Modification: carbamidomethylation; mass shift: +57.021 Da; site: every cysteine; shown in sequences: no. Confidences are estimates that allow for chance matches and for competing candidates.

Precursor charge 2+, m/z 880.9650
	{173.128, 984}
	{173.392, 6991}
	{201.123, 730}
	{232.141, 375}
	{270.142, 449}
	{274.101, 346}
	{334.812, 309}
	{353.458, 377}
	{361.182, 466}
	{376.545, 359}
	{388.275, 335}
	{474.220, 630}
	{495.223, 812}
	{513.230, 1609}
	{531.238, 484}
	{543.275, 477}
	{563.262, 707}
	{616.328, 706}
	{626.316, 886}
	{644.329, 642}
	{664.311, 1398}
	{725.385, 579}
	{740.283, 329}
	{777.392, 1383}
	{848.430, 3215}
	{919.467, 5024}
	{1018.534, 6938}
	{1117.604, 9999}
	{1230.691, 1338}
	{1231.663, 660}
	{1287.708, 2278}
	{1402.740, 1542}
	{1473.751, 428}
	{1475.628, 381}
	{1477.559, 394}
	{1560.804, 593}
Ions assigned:
  173.128 a2
  201.123 b2
  232.141 y2
  270.142 b3-H2O
  274.101 internal-SAD
  361.182 y3
  474.220 b5
  513.230 b6-H2O
  531.238 b6
  563.262 y5
  616.328 a7
  626.316 b7-H2O
  644.329 b7
  664.311 y6
  725.385 b8-H2O
  777.392 y7
  848.430 y8
  919.467 y9
  1018.534 y10
  1117.604 y11
  1230.691 y12
  1287.708 y13
  1402.740 y14
  1473.751 y15
  1560.804 y16
Sequence: SLSADGIVVAALTMAEGR
Probability correct: 99%
Theoretical neutral mass: 1759.9138 Da
Precursor error: +0.9 ppm
Intensity explained: 79%
Backbone bonds with an ion: 14 of 17
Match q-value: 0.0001

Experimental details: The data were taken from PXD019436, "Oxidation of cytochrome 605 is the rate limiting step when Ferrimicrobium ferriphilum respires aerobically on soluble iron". Sampled organism(s): Ferrimicrobium acidiphilum DSM 19497. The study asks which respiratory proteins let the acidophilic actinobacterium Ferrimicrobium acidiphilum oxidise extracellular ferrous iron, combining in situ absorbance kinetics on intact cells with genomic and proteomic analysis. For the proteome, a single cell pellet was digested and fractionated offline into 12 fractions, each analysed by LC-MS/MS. Experimental condition: run type: fraction series; strain: DSM 19497; material: cells; fraction: basic reverse phase fraction 02. enzyme=trypsin. Spectra were recorded on Orbitrap Fusion using HCD fragmentation.